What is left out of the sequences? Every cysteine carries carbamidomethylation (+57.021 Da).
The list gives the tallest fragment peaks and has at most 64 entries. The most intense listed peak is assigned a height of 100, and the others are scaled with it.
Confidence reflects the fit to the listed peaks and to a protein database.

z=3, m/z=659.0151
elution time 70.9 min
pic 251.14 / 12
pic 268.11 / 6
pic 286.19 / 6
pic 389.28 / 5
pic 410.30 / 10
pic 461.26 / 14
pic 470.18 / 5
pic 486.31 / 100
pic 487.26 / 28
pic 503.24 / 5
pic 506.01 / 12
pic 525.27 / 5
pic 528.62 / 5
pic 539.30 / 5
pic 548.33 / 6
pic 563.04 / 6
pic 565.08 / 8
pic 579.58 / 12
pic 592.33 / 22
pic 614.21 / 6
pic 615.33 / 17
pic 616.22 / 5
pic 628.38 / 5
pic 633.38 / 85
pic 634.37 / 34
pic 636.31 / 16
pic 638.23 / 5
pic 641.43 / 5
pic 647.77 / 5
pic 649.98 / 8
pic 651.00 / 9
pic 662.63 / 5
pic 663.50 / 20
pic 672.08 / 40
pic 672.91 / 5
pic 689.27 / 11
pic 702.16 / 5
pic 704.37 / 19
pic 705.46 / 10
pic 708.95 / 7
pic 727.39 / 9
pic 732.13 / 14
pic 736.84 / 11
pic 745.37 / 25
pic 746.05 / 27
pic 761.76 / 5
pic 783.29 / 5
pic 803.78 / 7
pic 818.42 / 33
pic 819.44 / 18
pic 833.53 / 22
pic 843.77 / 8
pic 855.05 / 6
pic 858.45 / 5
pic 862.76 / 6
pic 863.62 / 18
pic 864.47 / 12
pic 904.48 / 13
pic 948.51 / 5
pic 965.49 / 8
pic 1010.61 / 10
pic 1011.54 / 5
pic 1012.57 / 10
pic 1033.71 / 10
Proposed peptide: LHAITPVMFFNAFPVDR
Probability: 99%
Modifications: none
Formula: C94H139N23O22S
Monoisotopic mass: 1974.0186 Da
Intensity explained: 52%
Taxon: Cutibacterium granulosum
Termini: one end was not made by the enzyme
Residues the ladder does not order: L1-H2, A3-F9, A12-F13, V15-R17
Interpreted peaks:
ion	m/z
b2	251.14
y3	389.28
y4	486.31
y4 M+1	487.26
b9++	506.01
b10++	579.58
b6-H2O or y5-H2O	615.33
y5 or b6	633.38
b11++	636.31
y11++ or b12++	672.08
y6	704.37
y6 M+1	705.46
b13++	745.37
y7	818.42
y7 M+1	819.44
y8-NH3	948.51
y8	965.49
b9	1010.61
b9 M+1	1011.54

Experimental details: Taxon: Cutibacterium granulosum DSM 20700. The digestion used trypsin. The instrument in this experiment was Orbitrap Fusion Lumos; ions were fragmented by CID. Fragments were measured at unit resolution, so match them within 0.5 m/z.